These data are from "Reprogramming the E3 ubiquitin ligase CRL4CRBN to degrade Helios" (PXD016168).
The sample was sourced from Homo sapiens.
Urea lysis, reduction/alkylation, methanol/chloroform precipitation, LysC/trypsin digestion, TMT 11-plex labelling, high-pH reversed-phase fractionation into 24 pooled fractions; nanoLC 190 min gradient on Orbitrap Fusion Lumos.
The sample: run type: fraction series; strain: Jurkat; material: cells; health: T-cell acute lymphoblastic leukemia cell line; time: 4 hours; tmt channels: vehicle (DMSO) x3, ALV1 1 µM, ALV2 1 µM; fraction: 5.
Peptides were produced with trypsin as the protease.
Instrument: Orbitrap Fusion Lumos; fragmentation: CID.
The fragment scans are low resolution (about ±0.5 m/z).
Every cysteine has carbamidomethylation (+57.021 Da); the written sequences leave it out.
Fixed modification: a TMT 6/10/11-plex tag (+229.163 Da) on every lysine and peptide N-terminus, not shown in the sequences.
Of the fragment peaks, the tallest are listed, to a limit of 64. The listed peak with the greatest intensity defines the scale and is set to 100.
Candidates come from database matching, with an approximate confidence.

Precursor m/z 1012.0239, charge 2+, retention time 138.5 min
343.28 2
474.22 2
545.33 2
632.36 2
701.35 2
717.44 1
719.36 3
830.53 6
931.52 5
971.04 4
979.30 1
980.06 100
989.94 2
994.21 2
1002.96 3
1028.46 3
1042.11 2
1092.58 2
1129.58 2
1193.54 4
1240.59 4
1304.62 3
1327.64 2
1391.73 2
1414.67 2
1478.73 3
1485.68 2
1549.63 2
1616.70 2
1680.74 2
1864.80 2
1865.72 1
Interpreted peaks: b1 = 343.28, b2 = 474.22, b4 = 632.36, b5-H2O = 701.35, y7 = 717.44, b5 = 719.36, y8 = 830.53, b7 = 931.52, prec-H2O++ = 1002.96, y10 = 1092.58, b9 = 1193.54, y12 = 1304.62, y13 = 1391.73, y16 = 1680.74
Likeliest peptide: IMASSPDM[Oxidation]DLATVSALR (99%)
Formula: C82[13C]4H148N21[15N]O29S2
Monoisotopic mass: 2022.0329 Da
Error: +0.2 ppm
Intensity explained: 23%
Protein: Pyrroline-5-carboxylate reductase 1, mitochondrial (PYCR1, P32322)
Location: 30-46
Organism: Homo sapiens
Residues whose order the peaks leave open: A3-S4, P6-D7, M8-D9, A11-R17